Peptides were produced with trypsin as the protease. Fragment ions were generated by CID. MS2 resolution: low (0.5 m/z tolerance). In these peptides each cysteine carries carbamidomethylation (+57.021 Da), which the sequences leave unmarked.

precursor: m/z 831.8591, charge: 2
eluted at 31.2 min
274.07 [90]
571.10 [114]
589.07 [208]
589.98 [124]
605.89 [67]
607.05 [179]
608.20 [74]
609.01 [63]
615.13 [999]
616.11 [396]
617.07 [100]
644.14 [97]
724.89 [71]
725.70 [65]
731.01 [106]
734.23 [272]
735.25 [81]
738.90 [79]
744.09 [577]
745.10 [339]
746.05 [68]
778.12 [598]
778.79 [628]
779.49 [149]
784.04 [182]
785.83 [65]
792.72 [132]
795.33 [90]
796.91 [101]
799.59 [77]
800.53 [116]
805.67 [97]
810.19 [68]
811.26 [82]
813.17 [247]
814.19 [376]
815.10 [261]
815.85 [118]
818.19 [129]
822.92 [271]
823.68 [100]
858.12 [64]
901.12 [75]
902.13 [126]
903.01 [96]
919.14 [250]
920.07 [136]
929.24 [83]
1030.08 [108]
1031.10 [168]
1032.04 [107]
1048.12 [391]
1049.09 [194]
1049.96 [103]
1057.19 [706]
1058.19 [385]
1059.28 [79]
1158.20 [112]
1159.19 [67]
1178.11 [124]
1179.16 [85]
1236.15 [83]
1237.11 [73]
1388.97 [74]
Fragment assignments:
  274.07 y2
  615.13 y5
  744.09 y6
  738.90 y13 2+
  919.14 b9
  1048.12 b10
  901.12 b9-H2O
  902.13 b9-NH3
  1030.08 b10-H2O
  1031.10 b10-NH3
  822.92 precursor-H2O 2+
  616.11 y5 M+1
  745.10 y6 M+1
  920.07 b9 M+1
  1032.04 b10-NH3 M+1
  1049.09 b10 M+1
Sequence: ADTDSSDNIEPEDVR
Est. probability: 90%
Modified residues: none; Elemental formula: C65H103N19O32; Calculated monoisotopic mass: 1661.7017 Da; Backbone bonds with an ion: 4 of 14; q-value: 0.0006; Neutral mass: 1661.704 Da